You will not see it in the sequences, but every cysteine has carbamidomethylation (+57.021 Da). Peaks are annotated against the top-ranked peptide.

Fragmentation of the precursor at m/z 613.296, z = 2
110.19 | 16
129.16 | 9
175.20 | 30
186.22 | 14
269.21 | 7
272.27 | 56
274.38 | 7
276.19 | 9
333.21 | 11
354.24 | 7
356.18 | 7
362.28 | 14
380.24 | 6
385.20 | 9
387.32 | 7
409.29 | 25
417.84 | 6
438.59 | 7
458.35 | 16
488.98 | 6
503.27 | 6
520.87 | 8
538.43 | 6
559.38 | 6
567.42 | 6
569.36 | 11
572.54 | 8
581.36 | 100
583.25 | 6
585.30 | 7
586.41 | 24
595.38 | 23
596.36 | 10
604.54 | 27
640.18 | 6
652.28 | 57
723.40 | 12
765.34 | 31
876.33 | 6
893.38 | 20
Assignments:
| m/z | ion |
|---|---|
| 652.28 | y5 |
| 272.27 | y2 |
| 765.34 | y6 |
| 175.20 | y1 |
| 604.54 | parent-H2O^2 |
| 409.29 | y3 |
| 595.38 | y4 |
| 110.19 | imm H |
| 186.22 | b2 |
| 333.21 | b3 |
| 596.36 | y4 13C |
| 520.87 | y8^2 |
Ranking:
#1 ANM(ox)QLGWHPR: near certain, 99%
Modified residues: oxidation on M3
Calculated mass: 1224.5822 Da
Intensity explained: 47%
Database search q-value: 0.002
Measured neutral mass: 1224.577 Da

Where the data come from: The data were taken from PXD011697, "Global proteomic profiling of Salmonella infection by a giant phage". Sample source (organism): Salmonella phage SPN3US. Recorded for this sample: material: cells; medium: M9CA medium with glucose. Protease for the digest: trypsin. Instrument used: Orbitrap Fusion Lumos. Fragment tolerance: 0.5 m/z.